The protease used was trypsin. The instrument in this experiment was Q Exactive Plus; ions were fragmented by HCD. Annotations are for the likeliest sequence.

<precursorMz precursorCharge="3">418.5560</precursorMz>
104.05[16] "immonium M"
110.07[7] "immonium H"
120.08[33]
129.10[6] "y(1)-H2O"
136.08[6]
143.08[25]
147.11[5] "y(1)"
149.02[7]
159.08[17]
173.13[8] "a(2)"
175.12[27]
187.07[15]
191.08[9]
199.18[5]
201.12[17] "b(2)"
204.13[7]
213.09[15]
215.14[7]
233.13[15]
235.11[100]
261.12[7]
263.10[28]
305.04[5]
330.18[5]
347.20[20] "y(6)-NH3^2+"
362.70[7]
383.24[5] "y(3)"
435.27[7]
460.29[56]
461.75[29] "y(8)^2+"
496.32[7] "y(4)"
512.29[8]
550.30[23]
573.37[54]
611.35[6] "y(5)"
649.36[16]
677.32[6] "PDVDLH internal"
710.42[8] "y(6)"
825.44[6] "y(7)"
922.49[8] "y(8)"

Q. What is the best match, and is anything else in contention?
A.
  ISMPDVDLHVK, probability 99%